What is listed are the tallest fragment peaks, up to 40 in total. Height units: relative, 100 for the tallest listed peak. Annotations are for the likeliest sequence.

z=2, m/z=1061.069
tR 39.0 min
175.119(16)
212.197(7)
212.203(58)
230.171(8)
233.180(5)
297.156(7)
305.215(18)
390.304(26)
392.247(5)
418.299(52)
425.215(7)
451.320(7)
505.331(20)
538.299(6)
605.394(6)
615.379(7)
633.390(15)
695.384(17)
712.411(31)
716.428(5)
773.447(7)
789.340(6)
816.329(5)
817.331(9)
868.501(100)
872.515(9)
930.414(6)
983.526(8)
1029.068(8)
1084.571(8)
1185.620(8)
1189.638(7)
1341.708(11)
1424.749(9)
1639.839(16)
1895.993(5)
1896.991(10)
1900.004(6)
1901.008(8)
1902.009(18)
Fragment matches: 175.119 -> y1; 712.411 -> y6; 868.501 -> y8; 983.526 -> y9; 1084.571 -> y10; 1185.620 -> y11; 1341.708 -> y13; 418.299 -> b1; 505.331 -> b2; 633.390 -> b3; 695.384 -> y6-NH3; 1424.749 -> y14-CH4SO; 1639.839 -> y16-CH4SO; 615.379 -> b3-H2O; 716.428 -> b4-CH4SO; 773.447 -> b5-CH4SO; 872.515 -> b6-CH4SO; 1189.638 -> b9-CH4SO; 390.304 -> a1; 605.394 -> a3; 1029.068 -> precursor-CH4SO(2+); 297.156 -> int PAQ; 425.215 -> int PAQQ; 538.299 -> int PAQQL; 305.215 -> cleaved tag
Hits: {"(+304.21)-LSQM(+15.99)GVTTDGVPAQQLR": "confident, 99%"}
Monoisotopic mass: 2120.1220 Da; Bonds covered: 10 of 16; Order not fixed by the main ion series: G5-V6, G10-V11, P12-L16

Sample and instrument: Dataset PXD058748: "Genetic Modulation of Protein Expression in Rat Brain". Biological source: Rattus norvegicus. Sample details: material: whole brain. Digested with trypsin. Acquired on Orbitrap Fusion with HCD.